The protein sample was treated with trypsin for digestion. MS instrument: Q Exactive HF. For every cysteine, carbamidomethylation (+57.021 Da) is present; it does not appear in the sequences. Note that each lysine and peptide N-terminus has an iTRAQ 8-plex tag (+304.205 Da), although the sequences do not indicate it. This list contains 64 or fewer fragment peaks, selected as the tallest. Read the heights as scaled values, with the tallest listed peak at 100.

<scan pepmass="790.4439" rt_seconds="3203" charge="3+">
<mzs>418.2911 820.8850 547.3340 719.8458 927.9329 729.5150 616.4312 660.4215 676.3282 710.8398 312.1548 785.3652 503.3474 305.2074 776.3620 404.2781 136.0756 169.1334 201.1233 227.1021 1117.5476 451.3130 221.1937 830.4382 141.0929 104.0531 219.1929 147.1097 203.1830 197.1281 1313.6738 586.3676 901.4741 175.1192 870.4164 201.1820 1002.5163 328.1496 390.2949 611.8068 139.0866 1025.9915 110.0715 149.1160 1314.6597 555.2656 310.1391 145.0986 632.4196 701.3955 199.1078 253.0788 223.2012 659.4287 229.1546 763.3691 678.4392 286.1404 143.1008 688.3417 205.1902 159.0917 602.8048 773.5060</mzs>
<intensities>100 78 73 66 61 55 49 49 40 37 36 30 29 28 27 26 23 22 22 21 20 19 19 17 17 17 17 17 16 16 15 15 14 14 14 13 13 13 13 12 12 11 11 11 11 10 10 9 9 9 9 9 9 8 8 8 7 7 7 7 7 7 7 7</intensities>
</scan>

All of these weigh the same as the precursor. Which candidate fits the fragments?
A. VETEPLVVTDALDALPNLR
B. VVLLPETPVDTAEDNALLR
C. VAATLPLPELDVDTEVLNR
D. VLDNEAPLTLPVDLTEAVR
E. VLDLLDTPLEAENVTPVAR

B (VVLLPETPVDTAEDNALLR). Matching the b and y ions to the spectrum gives 2 for A, 12 for B, 2 for C, 2 for D and 2 for E.

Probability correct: 0.99
Fragment annotation: {"729.5150": "b4", "616.4312": "b3", "312.1548": "int(PVD)", "503.3474": "b2", "404.2781": "b1", "1117.5476": "y10", "830.4382": "y7", "1313.6738": "y12", "586.3676": "y5", "901.4741": "y8", "175.1192": "y1", "1002.5163": "y9", "328.1496": "int(PET)", "310.1391": "int(PET-18)", "701.3955": "y6", "763.3691": "y14-18^2+"}